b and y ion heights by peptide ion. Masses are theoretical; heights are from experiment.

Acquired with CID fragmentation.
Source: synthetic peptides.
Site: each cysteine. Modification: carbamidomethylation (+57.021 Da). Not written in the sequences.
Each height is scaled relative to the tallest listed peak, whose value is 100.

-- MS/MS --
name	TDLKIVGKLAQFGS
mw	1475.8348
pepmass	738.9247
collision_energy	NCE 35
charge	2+
m/z (Th)	Abund	ion
217.08	1	b(2)+
310.14	5	y(3)+
330.17	8	b(3)+
364.22	1	b(7)++
404.22	2	y(8)++
428.27	1	b(8)++
438.20	7	y(4)+
458.26	14	b(4)+
509.24	6	y(5)+
510.30	2	y(10)++
520.33	8	b(10)++
571.34	45	b(5)+
574.35	15	y(11)++
584.36	5	b(11)++
622.32	19	y(6)+
630.89	66	y(12)++
657.89	20	b(12)++
670.41	56	b(6)+
686.40	33	b(13)++
688.40	3	y(13)++
727.43	7	b(7)+
750.41	9	y(7)+
807.44	79	y(8)+
855.53	13	b(8)+
906.50	100	y(9)+
968.61	13	b(9)+
1019.59	71	y(10)+
1039.65	21	b(10)+
1147.68	5	y(11)+
1167.71	16	b(11)+
1260.77	1	y(12)+
1314.78	1	b(12)+
1371.80	1	b(13)+

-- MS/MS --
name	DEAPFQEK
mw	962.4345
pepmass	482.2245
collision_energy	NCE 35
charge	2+
m/z (Th)	Abund	ion
147.11	2	y(1)+
245.08	65	b(2)+
276.14	4	y(4)++
276.16	4	y(2)+
316.11	39	b(3)+
324.67	10	y(5)++
360.19	7	y(6)++
404.21	5	y(3)+
413.17	2	b(4)+
424.71	5	y(7)++
551.28	4	y(4)+
560.24	7	b(5)+
648.34	100	y(5)+
688.29	5	b(6)+
719.37	74	y(6)+
817.34	6	b(7)+
848.41	1	y(7)+

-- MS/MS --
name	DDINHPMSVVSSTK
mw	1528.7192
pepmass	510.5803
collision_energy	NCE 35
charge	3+
m/z (Th)	Abund	ion
147.11	1	y(1)+
168.10	1	y(3)++
211.62	1	y(4)++
231.06	10	b(2)+
248.16	1	y(2)+
261.15	2	y(5)++
298.13	2	b(5)++
310.68	2	y(6)++
335.19	2	y(3)+
344.15	5	b(3)+
346.65	1	b(6)++
354.20	1	y(7)++
412.17	2	b(7)++
419.72	1	y(8)++
422.22	11	y(4)+
455.69	2	b(8)++
458.19	2	b(4)+
468.25	5	y(9)++
521.29	14	y(5)+
536.78	9	y(10)++
554.76	3	b(10)++
593.80	76	y(11)++
595.25	4	b(5)+
598.27	1	b(11)++
620.36	3	y(6)+
641.79	6	b(12)++
650.34	100	y(12)++
692.30	1	b(6)+
692.31	1	b(13)++
707.39	6	y(7)+
707.85	6	y(13)++
823.34	1	b(7)+
838.43	1	y(8)+
910.37	1	b(8)+
935.49	2	y(9)+
1009.44	2	b(9)+
1072.55	1	y(10)+
1108.51	1	b(10)+
1282.57	1	b(12)+

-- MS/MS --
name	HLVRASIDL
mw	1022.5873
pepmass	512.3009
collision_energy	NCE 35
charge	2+
m/z (Th)	Abund	ion
247.13	5	y(2)+
251.15	33	b(2)+
253.66	1	b(4)++
289.18	1	b(5)++
332.70	12	b(6)++
350.22	2	b(3)+
360.21	1	y(3)+
387.23	1	y(7)++
389.24	15	b(7)++
443.77	1	y(8)++
446.75	100	b(8)++
506.32	1	b(4)+
518.28	1	y(5)+
577.36	2	b(5)+
664.39	4	b(6)+
674.38	8	y(6)+
773.45	58	y(7)+
777.47	12	b(7)+
886.54	20	y(8)+
892.50	6	b(8)+

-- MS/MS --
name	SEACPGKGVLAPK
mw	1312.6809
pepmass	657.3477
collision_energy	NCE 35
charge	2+
m/z (Th)	Abund	ion
217.08	10	b(2)+
244.17	23	y(2)+
288.12	9	b(3)+
315.20	6	y(3)+
356.74	1	y(7)++
365.66	1	b(7)++
385.25	1	y(8)++
394.17	1	b(8)++
428.29	4	y(4)+
433.78	12	y(9)++
448.15	7	b(4)+
500.25	1	b(10)++
513.79	21	y(10)++
527.36	2	y(5)+
535.77	1	b(11)++
545.20	1	b(5)+
549.31	57	y(11)++
584.29	14	b(12)++
584.38	14	y(6)+
602.22	1	b(6)+
613.83	3	y(12)++
712.47	5	y(7)+
730.32	2	b(7)+
769.49	5	y(8)+
787.34	1	b(8)+
866.55	100	y(9)+
886.41	5	b(9)+
999.49	7	b(10)+
1026.58	7	y(10)+
1070.53	36	b(11)+
1097.61	5	y(11)+
1167.58	1	b(12)+
1226.66	1	y(12)+

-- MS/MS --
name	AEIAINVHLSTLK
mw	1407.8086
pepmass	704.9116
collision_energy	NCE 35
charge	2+
m/z (Th)	Abund	ion
201.09	4	b(2)+
260.20	3	y(2)+
314.17	18	b(3)+
349.71	1	y(6)++
361.24	6	y(3)+
385.21	31	b(4)+
399.25	3	y(7)++
424.73	1	b(8)++
448.28	20	y(4)+
456.27	3	y(8)++
481.28	1	b(9)++
498.29	11	b(5)+
512.81	11	y(9)++
524.79	1	b(10)++
548.33	31	y(10)++
561.36	19	y(5)+
604.87	55	y(11)++
612.34	4	b(6)+
669.39	6	y(12)++
698.42	35	y(6)+
711.40	1	b(7)+
797.49	22	y(7)+
848.46	17	b(8)+
911.53	100	y(8)+
961.55	24	b(9)+
1024.61	53	y(9)+
1048.58	10	b(10)+
1095.65	34	y(10)+
1149.63	4	b(11)+
1208.74	9	y(11)+
1262.71	11	b(12)+

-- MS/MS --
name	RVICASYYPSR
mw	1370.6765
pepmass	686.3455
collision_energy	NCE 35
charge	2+
m/z (Th)	Abund	ion
256.18	2	b(2)+
262.15	2	y(2)+
343.17	4	y(5)++
344.18	1	b(6)++
359.20	13	y(3)+
369.26	3	b(3)+
386.68	1	y(6)++
422.20	1	y(7)++
425.72	1	b(7)++
502.22	1	y(8)++
507.25	1	b(8)++
522.27	9	y(4)+
529.29	4	b(4)+
555.77	9	b(9)++
599.29	1	b(10)++
600.33	6	b(5)+
608.29	1	y(10)++
687.36	1	b(6)+
772.36	14	y(6)+
843.40	19	y(7)+
850.42	36	b(7)+
1003.43	19	y(8)+
1013.49	100	b(8)+
1110.54	3	b(9)+
1116.51	32	y(9)+
1197.57	28	b(10)+
1215.58	41	y(10)+

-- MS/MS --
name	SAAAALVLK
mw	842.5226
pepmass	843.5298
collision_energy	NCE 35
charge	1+
m/z (Th)	Abund	ion
260.20	2	y(2)+
301.15	5	b(4)+
359.27	23	y(3)+
372.19	24	b(5)+
472.35	23	y(4)+
485.27	75	b(6)+
543.39	18	y(5)+
584.34	100	b(7)+
614.42	11	y(6)+
685.46	15	y(7)+
697.42	25	b(8)+
756.50	1	y(8)+

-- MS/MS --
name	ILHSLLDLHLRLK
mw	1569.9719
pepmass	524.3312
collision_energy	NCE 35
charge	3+
m/z (Th)	Abund	ion
147.11	1	y(1)+
226.14	1	b(4)++
227.18	6	b(2)+
260.20	1	y(2)+
265.19	1	y(4)++
333.72	8	y(5)++
339.22	1	b(6)++
364.23	11	b(3)+
390.27	63	y(6)++
396.73	2	b(7)++
416.30	3	y(3)+
451.27	4	b(4)+
453.28	2	b(8)++
504.32	7	y(8)++
521.81	1	b(9)++
529.38	9	y(4)+
560.86	6	y(9)++
564.35	10	b(5)+
578.35	1	b(10)++
604.38	49	y(10)++
656.40	4	b(11)++
666.44	5	y(5)+
672.91	100	y(11)++
677.43	7	b(6)+
712.94	3	b(12)++
729.45	10	y(12)++
779.53	3	y(6)+
792.46	21	b(7)+
894.55	1	y(7)+
905.55	2	b(8)+
1007.64	1	y(8)+
1042.60	1	b(9)+
1120.72	1	y(9)+
1155.69	1	b(10)+
1207.75	1	y(10)+

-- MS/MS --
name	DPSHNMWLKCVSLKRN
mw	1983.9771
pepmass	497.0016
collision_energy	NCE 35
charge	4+
m/z (Th)	Abund	ion
145.08	1	y(2)++
177.45	1	y(4)+++
206.46	1	y(5)+++
209.13	1	y(3)++
213.09	3	b(2)+
219.09	1	b(4)++
239.49	1	y(6)+++
265.67	2	y(4)++
276.11	1	b(5)++
289.16	3	y(2)+
300.12	3	b(3)+
309.19	1	y(5)++
335.53	2	y(8)+++
358.72	3	y(6)++
370.51	1	b(9)+++
373.22	5	y(9)+++
417.26	9	y(3)+
434.67	5	b(7)++
435.25	23	y(10)+++
437.18	6	b(4)+
438.74	24	y(7)++
485.89	21	b(12)+++
491.22	3	b(8)++
502.79	8	y(8)++
516.94	19	y(12)+++
523.58	4	b(13)+++
530.34	10	y(4)+
551.22	5	b(5)+
555.26	6	b(9)++
559.33	21	y(9)++
562.63	25	y(13)+++
566.28	7	b(14)+++
591.64	100	y(14)+++
617.37	45	y(5)+
618.32	24	b(15)+++
623.99	41	y(15)+++
635.28	6	b(10)++
652.37	39	y(10)++
682.26	7	b(6)+
716.44	5	y(6)+
717.89	5	y(11)++
728.33	2	b(12)++
774.91	10	y(12)++
784.87	1	b(13)++
843.44	1	y(13)++
868.34	2	b(7)+
876.47	3	y(7)+
935.48	1	y(15)++
981.42	1	b(8)+
1004.57	1	y(8)+
1109.52	1	b(9)+
1117.65	1	y(9)+

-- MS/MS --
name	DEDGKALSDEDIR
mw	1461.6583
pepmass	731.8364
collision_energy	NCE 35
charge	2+
m/z (Th)	Abund	ion
245.08	3	b(2)+
288.20	83	y(2)+
360.10	3	b(3)+
365.17	1	b(7)++
403.23	4	y(3)+
417.13	5	b(4)+
424.21	1	y(7)++
466.20	1	b(9)++
523.78	7	y(9)++
532.27	25	y(4)+
545.22	10	b(5)+
552.29	37	y(10)++
588.24	2	b(11)++
609.80	21	y(11)++
616.26	16	b(6)+
644.78	2	b(12)++
647.30	10	y(5)+
674.32	34	y(12)++
734.33	3	y(6)+
816.37	13	b(8)+
847.42	49	y(7)+
918.45	84	y(8)+
931.40	24	b(9)+
1046.55	4	y(9)+
1060.44	8	b(10)+
1103.57	4	y(10)+
1175.47	100	b(11)+
1218.60	3	y(11)+
1288.55	3	b(12)+

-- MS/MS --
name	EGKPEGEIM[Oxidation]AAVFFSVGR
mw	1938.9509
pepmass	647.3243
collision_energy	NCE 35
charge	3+
m/z (Th)	Abund	ion
187.07	1	b(2)+
232.14	6	y(2)+
271.13	2	b(5)++
283.16	1	y(5)++
315.17	7	b(3)+
331.21	16	y(3)+
356.69	8	y(6)++
364.17	1	b(7)++
406.23	7	y(7)++
412.22	1	b(4)+
418.24	37	y(4)+
441.75	4	y(8)++
494.23	11	b(9)++
529.74	12	b(10)++
541.26	13	b(5)+
565.26	100	b(11)++
565.31	100	y(5)+
598.28	6	b(6)+
607.32	7	y(11)++
614.80	72	b(12)++
671.84	7	y(12)++
688.33	40	b(13)++
700.36	2	y(13)++
712.38	73	y(6)+
727.33	8	b(7)+
761.87	24	b(14)++
805.38	19	b(15)++
811.45	39	y(7)+
813.40	11	y(15)++
840.41	8	b(8)+
854.92	8	b(16)++
877.45	5	y(16)++
882.48	16	y(8)+
883.43	21	b(17)++
905.96	4	y(17)++
953.52	7	y(9)+
987.45	3	b(9)+
1058.48	1	b(10)+
1100.56	4	y(10)+
1129.52	4	b(11)+
1228.59	2	b(12)+

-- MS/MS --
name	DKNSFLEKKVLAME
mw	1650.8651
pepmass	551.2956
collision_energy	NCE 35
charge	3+
m/z (Th)	Abund	ion
148.06	1	y(1)+
223.11	1	b(4)++
244.13	6	b(2)+
279.10	8	y(2)+
345.70	2	y(6)++
350.14	2	y(3)+
353.18	2	b(6)++
358.17	4	b(3)+
409.74	6	y(7)++
445.20	6	b(4)+
463.22	10	y(4)+
474.27	5	y(8)++
481.75	3	b(8)++
545.80	1	b(9)++
562.29	2	y(5)+
592.27	9	b(5)+
595.33	7	b(10)++
604.34	7	y(10)++
647.86	13	y(11)++
651.87	17	b(11)++
687.39	44	b(12)++
690.39	8	y(6)+
704.88	52	y(12)++
705.36	44	b(6)+
752.91	100	b(13)++
818.48	4	y(7)+
834.40	4	b(7)+
947.52	4	y(8)+
962.49	1	b(8)+
1060.61	2	y(9)+
1090.59	1	b(9)+
1189.66	1	b(10)+
1207.68	1	y(10)+
1294.71	1	y(11)+
1302.74	1	b(11)+
1373.78	1	b(12)+